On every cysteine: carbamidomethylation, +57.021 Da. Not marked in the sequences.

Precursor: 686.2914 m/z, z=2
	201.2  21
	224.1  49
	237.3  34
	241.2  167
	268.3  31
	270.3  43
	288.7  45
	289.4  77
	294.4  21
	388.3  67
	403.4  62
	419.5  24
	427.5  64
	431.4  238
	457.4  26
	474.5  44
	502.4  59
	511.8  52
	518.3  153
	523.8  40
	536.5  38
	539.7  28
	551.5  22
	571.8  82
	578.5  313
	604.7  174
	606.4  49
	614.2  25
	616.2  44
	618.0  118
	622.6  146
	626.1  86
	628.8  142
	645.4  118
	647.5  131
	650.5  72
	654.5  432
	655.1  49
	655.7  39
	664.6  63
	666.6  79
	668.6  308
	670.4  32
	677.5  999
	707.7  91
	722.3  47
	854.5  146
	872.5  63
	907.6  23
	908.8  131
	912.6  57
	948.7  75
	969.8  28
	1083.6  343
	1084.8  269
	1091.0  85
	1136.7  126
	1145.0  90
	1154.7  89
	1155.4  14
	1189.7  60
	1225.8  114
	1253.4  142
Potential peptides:
#1 DTADDM[Oxidation]TAM[Oxidation]VAAK, 99%
Formula: C53H90N14O24S2
Error: -0.8 ppm
Intensity explained: 40%
Cleavages seen: 8 of 12
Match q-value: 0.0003
Observed mass: 1370.568 Da
Residues the ladder does not order: D1-T2, A3-D4, T7-M9
Marked peaks: [(289.4, "y3"), (388.3, "y4"), (707.7, "y7"), (854.5, "y8"), (969.8, "y9"), (578.5, "y11++"), (403.4, "b4"), (518.3, "b5"), (1083.6, "b10"), (1154.7, "b11"), (1225.8, "b12"), (270.3, "b3-H2O"), (647.5, "b6-H2O"), (1136.7, "b11-H2O"), (677.5, "precursor-H2O++")]

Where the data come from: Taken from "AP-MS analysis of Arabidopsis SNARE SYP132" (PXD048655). The sample originates from Arabidopsis thaliana. Recorded for this sample: material: plasma membrane fraction, GFP-trap co-immunoprecipitate. The digesting enzyme was trypsin. Spectra were acquired by CID fragmentation; the instrument was LTQ Orbitrap Elite. Fragment tolerance: 0.5 m/z.